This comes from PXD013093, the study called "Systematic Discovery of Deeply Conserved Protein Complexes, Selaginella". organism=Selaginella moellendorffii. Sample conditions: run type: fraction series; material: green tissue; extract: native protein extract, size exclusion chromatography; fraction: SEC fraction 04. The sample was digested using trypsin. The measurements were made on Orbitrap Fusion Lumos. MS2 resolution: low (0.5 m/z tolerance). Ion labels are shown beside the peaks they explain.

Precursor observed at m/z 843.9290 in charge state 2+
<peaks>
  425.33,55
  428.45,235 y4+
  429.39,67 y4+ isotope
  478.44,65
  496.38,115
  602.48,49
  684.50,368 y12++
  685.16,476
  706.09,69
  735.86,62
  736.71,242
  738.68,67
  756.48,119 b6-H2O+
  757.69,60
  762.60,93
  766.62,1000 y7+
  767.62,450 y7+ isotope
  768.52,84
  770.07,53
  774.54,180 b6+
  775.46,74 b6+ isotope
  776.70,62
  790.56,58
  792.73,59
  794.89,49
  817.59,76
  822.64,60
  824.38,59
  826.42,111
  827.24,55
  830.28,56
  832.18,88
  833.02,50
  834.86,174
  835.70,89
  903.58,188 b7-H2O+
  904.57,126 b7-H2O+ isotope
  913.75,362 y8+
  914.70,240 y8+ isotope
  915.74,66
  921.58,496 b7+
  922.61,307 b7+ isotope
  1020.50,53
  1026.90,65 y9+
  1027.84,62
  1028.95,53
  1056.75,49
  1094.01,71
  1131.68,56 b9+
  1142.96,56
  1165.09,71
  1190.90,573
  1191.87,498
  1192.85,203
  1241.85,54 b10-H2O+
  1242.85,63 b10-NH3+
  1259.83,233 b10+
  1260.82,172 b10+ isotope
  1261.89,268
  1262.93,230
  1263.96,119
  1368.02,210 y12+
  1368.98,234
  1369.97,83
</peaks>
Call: TW(+31.99)PEDLFPLQPVGR
Match confidence: toss-up